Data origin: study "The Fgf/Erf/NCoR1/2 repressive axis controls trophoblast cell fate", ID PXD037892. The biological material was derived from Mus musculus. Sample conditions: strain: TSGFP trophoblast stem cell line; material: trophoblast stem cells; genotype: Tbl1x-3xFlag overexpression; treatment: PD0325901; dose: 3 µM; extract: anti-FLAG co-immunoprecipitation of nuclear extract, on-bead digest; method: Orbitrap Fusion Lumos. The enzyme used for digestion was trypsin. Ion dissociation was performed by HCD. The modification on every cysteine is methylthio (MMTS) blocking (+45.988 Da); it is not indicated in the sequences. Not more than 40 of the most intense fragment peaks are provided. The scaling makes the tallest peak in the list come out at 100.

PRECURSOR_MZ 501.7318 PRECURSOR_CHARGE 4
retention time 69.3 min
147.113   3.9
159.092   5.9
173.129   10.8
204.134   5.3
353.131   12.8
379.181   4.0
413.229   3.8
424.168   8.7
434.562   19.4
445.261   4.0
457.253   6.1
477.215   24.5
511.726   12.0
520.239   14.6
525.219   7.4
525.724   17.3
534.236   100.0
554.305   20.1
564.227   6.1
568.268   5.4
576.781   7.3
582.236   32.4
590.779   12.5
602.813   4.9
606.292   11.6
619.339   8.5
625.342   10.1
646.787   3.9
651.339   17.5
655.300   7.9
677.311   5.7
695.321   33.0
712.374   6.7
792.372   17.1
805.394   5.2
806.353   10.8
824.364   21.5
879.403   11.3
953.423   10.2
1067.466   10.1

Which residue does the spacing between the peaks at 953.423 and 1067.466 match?
A difference of 114.043 is observed; it matches asparagine (N), residue mass 114.043.

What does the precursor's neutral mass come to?
Neutral mass = 4 × (m/z − 1.00728) = 2002.898 Da.

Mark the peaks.
y1 147.11
y2 204.13
y3 353.13
y4 424.17
b9^2 477.22
y5 525.22
b10-NH3^2 525.72
b10^2 534.24
y6-H2O 564.23
y6 582.24
b11^2 590.78
b12-NH3^2 646.79
b12^2 655.30
b6-H2O 677.31
b6 695.32
y8-H2O 806.35
y8 824.36
b9 953.42
b10 1067.47

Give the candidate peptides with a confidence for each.
TGVHHYSGNNIELGTACGK, secure, 99%